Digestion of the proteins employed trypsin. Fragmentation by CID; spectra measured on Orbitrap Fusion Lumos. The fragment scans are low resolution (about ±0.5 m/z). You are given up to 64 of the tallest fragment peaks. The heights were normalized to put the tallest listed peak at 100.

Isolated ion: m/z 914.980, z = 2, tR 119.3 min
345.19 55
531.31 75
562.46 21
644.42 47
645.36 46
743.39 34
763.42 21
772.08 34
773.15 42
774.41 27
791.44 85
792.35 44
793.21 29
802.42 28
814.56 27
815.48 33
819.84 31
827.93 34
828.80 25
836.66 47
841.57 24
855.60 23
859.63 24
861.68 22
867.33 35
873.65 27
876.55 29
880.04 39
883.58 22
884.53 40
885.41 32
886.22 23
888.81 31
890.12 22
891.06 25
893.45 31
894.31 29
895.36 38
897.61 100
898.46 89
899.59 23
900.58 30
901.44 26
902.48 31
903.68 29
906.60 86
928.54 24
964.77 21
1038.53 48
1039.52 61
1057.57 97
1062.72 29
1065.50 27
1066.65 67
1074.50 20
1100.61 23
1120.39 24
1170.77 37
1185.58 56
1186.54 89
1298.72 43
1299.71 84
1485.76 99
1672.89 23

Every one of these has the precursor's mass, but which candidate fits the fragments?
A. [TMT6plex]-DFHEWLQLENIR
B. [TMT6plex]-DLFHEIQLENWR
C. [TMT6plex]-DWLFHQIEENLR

C

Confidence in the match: secure
Peak labels: 345.19: b1, 531.31: y4 or b2, 644.42: b3, 763.42: a4, 774.41: b4-NH3, 791.44: b4, 792.35: b4 isotope, 827.93: b11++, 900.58: a5, 901.44: y7, 928.54: b5, 1038.53: y8, 1039.52: b6-NH3, 1185.58: y9, 1298.72: y10